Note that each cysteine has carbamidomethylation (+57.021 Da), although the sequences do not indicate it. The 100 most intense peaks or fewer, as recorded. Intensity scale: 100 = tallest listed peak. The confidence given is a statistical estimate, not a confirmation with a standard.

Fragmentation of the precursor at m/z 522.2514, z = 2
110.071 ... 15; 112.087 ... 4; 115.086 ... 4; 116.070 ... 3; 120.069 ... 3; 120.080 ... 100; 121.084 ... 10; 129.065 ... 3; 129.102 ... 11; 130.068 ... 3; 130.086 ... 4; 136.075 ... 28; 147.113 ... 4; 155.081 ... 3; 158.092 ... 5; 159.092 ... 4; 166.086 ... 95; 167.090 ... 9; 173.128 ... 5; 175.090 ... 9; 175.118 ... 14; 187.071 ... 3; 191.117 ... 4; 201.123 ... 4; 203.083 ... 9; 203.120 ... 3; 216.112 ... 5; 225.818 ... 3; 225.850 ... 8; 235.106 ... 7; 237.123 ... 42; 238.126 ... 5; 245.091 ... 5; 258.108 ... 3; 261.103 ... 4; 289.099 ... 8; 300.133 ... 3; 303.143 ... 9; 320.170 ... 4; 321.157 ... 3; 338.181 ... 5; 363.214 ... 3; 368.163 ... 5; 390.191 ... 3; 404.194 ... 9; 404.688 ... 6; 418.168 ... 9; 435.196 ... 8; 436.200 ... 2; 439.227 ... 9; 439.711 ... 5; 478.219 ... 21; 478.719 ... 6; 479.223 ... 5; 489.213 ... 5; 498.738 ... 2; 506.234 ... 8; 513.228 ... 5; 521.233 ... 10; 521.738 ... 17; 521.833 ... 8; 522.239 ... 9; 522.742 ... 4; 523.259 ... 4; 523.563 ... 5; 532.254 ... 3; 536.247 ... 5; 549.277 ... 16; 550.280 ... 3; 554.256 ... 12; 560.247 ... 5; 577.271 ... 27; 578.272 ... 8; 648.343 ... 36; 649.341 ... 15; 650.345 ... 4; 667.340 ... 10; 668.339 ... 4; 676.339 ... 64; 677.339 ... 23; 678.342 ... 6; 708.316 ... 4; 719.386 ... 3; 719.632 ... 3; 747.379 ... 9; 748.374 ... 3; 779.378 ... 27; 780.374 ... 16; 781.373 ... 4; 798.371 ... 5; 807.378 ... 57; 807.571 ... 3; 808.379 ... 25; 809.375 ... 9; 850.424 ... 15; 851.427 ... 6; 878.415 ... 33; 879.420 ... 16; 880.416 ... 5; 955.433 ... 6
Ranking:
#1 YRDAAVMAF [99%]
Modified residues: none
Formula: C47H70N12O13S
Theoretical neutral mass: 1042.4906 Da
Precursor error: -2.3 ppm
Intensity explained: 67%
Backbone bonds with an ion: 7 of 8
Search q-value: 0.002
Protein match: Importin subunit beta-1 (KPNB1, Q14974)
Protein positions: 382-390
Taxon: Homo sapiens
Neutral mass: 1042.488 Da
Peptide ends: one end was not made by the enzyme
Residues the ladder does not order: Y1-R2
Marked peaks:
112.09	imm(R-NH3)
120.08	imm(F)
121.08	imm(F) M+1
136.08	imm(Y)
166.09	y1
167.09	y1 M+1
175.09	internal MA-CO
187.07	internal DA
203.08	internal MA
237.12	y2
238.13	y2 M+1
258.11	internal DAA
303.14	b2-NH3
320.17	b2
368.16	y3
404.19	b7 2+
418.17	b3-NH3
435.20	b3
436.20	b3 M+1
439.71	b8 2+
489.21	b4-NH3
506.23	b4
549.28	a5
550.28	a5 M+1
560.25	b5-NH3
577.27	b5
578.27	b5 M+1
648.34	a6
649.34	a6 M+1
650.35	a6 M+2
676.34	b6
677.34	b6 M+1
678.34	b6 M+2
807.38	b7
808.38	b7 M+1
809.38	b7 M+2
850.42	a8
851.43	a8 M+1
878.42	b8
879.42	b8 M+1
880.42	b8 M+2

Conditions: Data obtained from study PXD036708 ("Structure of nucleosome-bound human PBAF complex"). Source species: Homo sapiens. enzyme=trypsin. MS instrument: Q Exactive | fragmentation: HCD.